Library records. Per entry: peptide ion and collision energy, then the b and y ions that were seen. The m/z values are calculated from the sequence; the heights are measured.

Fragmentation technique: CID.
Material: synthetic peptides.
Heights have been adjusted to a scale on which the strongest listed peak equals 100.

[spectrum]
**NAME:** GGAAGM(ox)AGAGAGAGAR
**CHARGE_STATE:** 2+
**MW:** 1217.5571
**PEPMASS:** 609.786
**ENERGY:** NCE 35
(175.119) 1 "y1"
(257.124) 7 "b4"
(303.178) 3 "y3"
(314.146) 2 "b5"
(315.670) 6 "y8^2"
(374.215) 13 "y4"
(431.236) 45 "y5"
(453.217) 2 "y11^2"
(461.181) 18 "b6"
(481.727) 29 "y12^2"
(502.273) 20 "y6"
(517.246) 42 "y13^2"
(532.218) 55 "b7"
(552.764) 26 "y14^2"
(559.295) 76 "y7"
(581.275) 77 "y15^2"
(589.240) 18 "b8"
(630.332) 17 "y8"
(660.277) 32 "b9"
(687.353) 100 "y9"
(717.298) 14 "b10"
(758.390) 82 "y10"
(788.336) 26 "b11"
(845.357) 14 "b12"
(905.426) 10 "y11"
(916.394) 6 "b13"
(962.447) 41 "y12"
(1044.453) 2 "b15"

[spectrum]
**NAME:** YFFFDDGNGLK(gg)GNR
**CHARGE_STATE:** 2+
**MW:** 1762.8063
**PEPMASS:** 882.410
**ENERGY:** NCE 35
(289.162) 2 "y2"
(311.139) 22 "b2"
(346.183) 37 "y3"
(436.738) 1 "y7^2"
(458.207) 22 "b3"
(465.249) 1 "y8^2"
(522.763) 1 "y9^2"
(580.276) 6 "y10^2"
(588.321) 44 "y4"
(605.276) 4 "b4"
(653.810) 20 "y11^2"
(701.405) 12 "y5"
(709.822) 4 "b11^2"
(720.303) 16 "b5"
(727.345) 100 "y12^2"
(758.427) 34 "y6"
(800.879) 6 "y13^2"
(835.330) 20 "b6"
(872.470) 8 "y7"
(892.351) 1 "b7"
(929.491) 52 "y8"
(1006.394) 5 "b8"
(1044.518) 39 "y9"
(1063.416) 2 "b9"
(1159.545) 49 "y10"
(1176.500) 5 "b10"
(1306.613) 29 "y11"
(1418.638) 19 "b11"
(1453.682) 10 "y12"
(1475.659) 2 "b12"
(1589.702) 4 "b13"

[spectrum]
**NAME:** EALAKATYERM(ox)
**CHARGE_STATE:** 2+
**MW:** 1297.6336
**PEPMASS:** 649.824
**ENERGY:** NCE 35
(201.087) 7 "b2"
(314.171) 11 "b3"
(322.154) 8 "y2"
(385.208) 11 "b4"
(451.197) 5 "y3"
(457.724) 9 "y7^2"
(489.251) 3 "b9^2"
(493.242) 18 "y8^2"
(513.303) 5 "b5"
(549.784) 34 "y9^2"
(567.301) 39 "b10^2"
(584.340) 16 "b6"
(585.303) 31 "y10^2"
(614.260) 19 "y4"
(685.388) 4 "b7"
(715.308) 47 "y5"
(786.345) 100 "y6"
(848.451) 3 "b8"
(914.440) 35 "y7"
(977.494) 5 "b9"
(985.477) 19 "y8"
(1098.561) 3 "y9"
(1133.595) 3 "b10"

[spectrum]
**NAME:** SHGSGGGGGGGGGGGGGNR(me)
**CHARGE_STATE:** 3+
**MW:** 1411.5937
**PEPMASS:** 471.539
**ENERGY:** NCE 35
(189.135) 5 "y1"
(209.114) 8 "y4^2"
(225.098) 7 "b2"
(242.101) 5 "b6^2"
(270.612) 9 "b7^2"
(294.646) 14 "y7^2"
(303.178) 35 "y2"
(323.157) 58 "y8^2"
(327.633) 8 "b9^2"
(351.668) 27 "y9^2"
(356.144) 3 "b10^2"
(360.199) 43 "y3"
(380.178) 36 "y10^2"
(384.655) 44 "b11^2"
(408.689) 13 "y11^2"
(413.165) 31 "b12^2"
(417.220) 100 "y4"
(426.173) 22 "b5"
(437.200) 22 "y12^2"
(441.676) 50 "b13^2"
(465.710) 54 "y13^2"
(498.698) 68 "b15^2"
(527.208) 13 "b16^2"
(531.263) 37 "y6"
(555.719) 17 "b17^2"
(566.248) 13 "y16^2"
(588.285) 46 "y7"
(597.238) 7 "b8"
(612.740) 18 "b18^2"
(645.306) 15 "y8"
(654.259) 15 "b9"
(702.328) 9 "y9"
(711.281) 18 "b10"
(768.302) 24 "b11"
(825.323) 21 "b12"
(882.345) 6 "b13"

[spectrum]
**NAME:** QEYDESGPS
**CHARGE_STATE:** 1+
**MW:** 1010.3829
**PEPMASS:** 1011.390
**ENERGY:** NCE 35
(347.156) 10 "y4"
(421.172) 8 "b3"
(476.199) 10 "y5"
(536.199) 3 "b4"
(591.226) 11 "y6"
(665.241) 43 "b5"
(752.273) 33 "b6"
(754.289) 29 "y7"
(809.295) 100 "b7"
(883.332) 2 "y8"
(906.348) 33 "b8"

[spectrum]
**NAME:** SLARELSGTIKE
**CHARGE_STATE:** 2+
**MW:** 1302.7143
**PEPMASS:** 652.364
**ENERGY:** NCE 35
(276.155) 16 "y2"
(379.214) 2 "b7^2"
(389.239) 3 "y3"
(428.262) 3 "b4"
(458.248) 5 "b9^2"
(490.287) 3 "y4"
(514.790) 2 "b10^2"
(516.788) 5 "y9^2"
(547.309) 6 "y5"
(552.306) 2 "y10^2"
(557.304) 15 "b5"
(578.838) 16 "b11^2"
(608.848) 3 "y11^2"
(634.341) 28 "y6"
(670.388) 12 "b6"
(747.425) 9 "y7"
(757.420) 8 "b7"
(814.442) 9 "b8"
(876.467) 2 "y8"
(915.489) 32 "b9"
(1028.573) 100 "b10"
(1156.668) 3 "b11"